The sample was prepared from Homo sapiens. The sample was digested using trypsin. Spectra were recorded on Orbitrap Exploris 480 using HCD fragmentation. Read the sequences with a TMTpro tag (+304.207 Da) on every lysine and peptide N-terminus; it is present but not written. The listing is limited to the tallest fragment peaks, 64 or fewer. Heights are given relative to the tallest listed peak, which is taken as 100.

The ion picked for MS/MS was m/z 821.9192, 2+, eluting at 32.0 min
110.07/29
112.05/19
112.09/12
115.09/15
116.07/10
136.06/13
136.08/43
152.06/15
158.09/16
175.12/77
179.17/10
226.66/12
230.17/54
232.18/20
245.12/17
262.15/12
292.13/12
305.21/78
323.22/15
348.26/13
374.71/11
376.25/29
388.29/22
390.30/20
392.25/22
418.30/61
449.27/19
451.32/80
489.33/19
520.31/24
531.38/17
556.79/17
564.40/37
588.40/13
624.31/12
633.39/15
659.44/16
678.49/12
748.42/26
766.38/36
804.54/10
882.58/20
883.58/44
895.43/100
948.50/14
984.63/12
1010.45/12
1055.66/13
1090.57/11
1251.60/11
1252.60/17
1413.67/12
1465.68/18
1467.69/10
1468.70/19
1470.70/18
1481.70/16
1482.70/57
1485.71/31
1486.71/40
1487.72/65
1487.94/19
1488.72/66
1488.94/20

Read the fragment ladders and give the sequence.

Precursor: m/z 821.9192; charge: 2+; neutral mass: 1641.824 Da.

Series: y; read from: C-terminus; start: water plus a proton (19.018):
y1 175.12: +156.10 = R
y2 262.15: +87.03 = S
y 624.31: +362.16 = unidentified residues
y 766.38: +142.07 = a gap consistent with A + A
y 895.43: +129.05 = E
y 1010.45: +115.02 = D
y 1251.60: +241.15 = possibly L/I + Q (order not shown)
Between the last y ion and the whole peptide (MH+): 391.23 = S with the terminal +304.21

b ions read from the N-terminal end; the starting point is a proton (1.007):
b1 392.25: +391.24 = S with the terminal +304.21
b2 449.27: +57.02 = G
b3 520.31: +71.04 = A
b4 633.39: +113.08 = L/I
b5 748.42: +115.03 = D
b7 948.50: +200.08 = possibly A + E, or C + P (order not shown)
b9 1090.57: +142.07 = a gap consistent with A + A

b 948.50 plus y 766.38 differs from the neutral mass plus two protons by 71.04 = A
b 948.50 plus y 624.31 differs from the neutral mass plus two protons by 71.03 = A
b 1090.57 plus y 624.31 differs from the neutral mass plus two protons by 71.04 = A
b 1090.57 plus y 262.15 differs from the neutral mass plus two protons by 291.12 = possibly Q + Y (order not shown)

That gives SGALDEAAA{291.12}SR; these steps do not settle the rest. Mass does not tell L from I, so L stands for either.

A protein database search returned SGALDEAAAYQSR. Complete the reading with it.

291.12 = YQ (calculated 291.122)
The peptide's calculated mass is 1641.828 Da.

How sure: 0.99
Fragment assignments:
175.12  y1 +R
262.15  y2 +S
624.31  y5 +AYQ
766.38  y7 +AA
895.43  y8 +E
1010.45  y9 +D
1251.60  y12 +GAL
392.25  b1 +S
449.27  b2 +G
520.31  b3 +A
633.39  b4 +L
748.42  b5 +D
948.50  b7 +EA
1090.57  b9 +AA
158.09  y1-NH3
245.12  y2-NH3
112.09  imm(R-NH3)
136.08  imm(Y)
305.21  intact tag